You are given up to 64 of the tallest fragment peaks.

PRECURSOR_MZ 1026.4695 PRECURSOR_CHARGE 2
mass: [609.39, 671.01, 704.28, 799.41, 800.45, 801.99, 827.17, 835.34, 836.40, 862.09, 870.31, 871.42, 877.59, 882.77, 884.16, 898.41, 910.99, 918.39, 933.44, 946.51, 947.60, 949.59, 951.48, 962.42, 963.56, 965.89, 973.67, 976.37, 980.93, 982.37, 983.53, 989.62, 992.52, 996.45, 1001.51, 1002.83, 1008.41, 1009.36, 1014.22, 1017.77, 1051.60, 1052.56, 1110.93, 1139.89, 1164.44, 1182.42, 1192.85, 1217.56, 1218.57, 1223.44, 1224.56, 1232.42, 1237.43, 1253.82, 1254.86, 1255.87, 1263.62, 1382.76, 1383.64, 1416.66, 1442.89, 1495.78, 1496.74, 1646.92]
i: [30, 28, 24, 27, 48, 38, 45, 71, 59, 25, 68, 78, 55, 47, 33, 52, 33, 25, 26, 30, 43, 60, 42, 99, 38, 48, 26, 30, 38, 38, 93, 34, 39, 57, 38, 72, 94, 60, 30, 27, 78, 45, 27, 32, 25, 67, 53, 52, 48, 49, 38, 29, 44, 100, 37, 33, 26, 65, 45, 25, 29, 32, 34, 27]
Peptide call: KVEEALEAMSEPEAMEMK, probability 90%
Theoretical neutral mass: 2050.9261 Da | Intensity explained: 28% | Cleavages seen: 8 of 17 | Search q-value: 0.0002 | From protein: glycine--tRNA ligase (KP509_20G009400, A0A8T2SFW8) | Location: 471-488
Labelled peaks:
962.42: y_17++
1051.60: y_9
835.34: y_7
870.31: b_8
1182.42: y_10
1382.76: y_12
1217.56: b_11
1218.57: b_11 13C
1052.56: y_9 13C
1383.64: y_12 13C
1001.51: b_9
1495.78: y_13
609.39: y_5
799.41: b_7
1017.77: parent-H2O++
1164.44: y_10-H2O

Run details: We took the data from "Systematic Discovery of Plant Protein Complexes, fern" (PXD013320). This one is from Ceratopteris richardii. Experimental condition: run type: fraction series; material: frond extract; extract: native extract, size exclusion chromatography. enzyme=trypsin. Data were collected on Orbitrap Fusion. Fragment m/z values are accurate only to about 0.5.